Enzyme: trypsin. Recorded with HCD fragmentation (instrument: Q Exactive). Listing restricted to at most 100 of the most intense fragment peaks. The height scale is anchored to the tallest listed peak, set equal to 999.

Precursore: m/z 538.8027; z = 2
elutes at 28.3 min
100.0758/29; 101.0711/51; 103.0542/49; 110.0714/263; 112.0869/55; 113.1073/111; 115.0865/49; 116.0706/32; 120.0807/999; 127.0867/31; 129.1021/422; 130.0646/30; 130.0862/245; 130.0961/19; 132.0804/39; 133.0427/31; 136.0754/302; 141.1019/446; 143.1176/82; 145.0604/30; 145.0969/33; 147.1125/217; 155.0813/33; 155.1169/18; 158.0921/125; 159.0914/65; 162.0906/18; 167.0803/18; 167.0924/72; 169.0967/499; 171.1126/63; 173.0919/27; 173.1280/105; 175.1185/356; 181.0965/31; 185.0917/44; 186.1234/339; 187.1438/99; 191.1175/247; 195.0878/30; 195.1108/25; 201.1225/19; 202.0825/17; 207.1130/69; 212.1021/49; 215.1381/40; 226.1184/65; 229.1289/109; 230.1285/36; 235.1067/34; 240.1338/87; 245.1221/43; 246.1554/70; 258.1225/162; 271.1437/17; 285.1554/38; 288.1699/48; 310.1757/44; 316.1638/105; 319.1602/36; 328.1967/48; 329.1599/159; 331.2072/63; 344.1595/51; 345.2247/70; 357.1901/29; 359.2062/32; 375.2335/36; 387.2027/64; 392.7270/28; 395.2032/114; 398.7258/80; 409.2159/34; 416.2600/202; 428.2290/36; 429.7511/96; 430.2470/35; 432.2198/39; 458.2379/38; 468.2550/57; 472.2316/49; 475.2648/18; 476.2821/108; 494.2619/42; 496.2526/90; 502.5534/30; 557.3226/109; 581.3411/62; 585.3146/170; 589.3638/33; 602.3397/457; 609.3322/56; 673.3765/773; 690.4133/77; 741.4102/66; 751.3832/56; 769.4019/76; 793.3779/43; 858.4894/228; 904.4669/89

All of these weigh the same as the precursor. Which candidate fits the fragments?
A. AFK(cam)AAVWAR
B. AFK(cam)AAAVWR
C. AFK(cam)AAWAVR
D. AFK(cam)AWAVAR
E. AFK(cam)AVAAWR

It's D: AFK(cam)AWAVAR.

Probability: 85%
Peak assignments: 120.08 (imm. F), 673.38 (y6), 602.34 (y5), 175.12 (y1), 191.12 (a2), 858.49 (y7), 416.26 (y4), 585.31 (y5-NH3), 329.16 (internal AWA), 158.09 (y1-NH3), 229.13 (y2-NH3), 429.75 (y7(2+)), 345.22 (y3), 246.16 (y2), 159.09 (imm. W), 387.20 (b3-NH3), 112.09 (imm. R-NH3), 328.20 (y3-NH3), 458.24 (b4-NH3), 428.23 (internal AWAV), 357.19 (internal WAV), 475.26 (b4)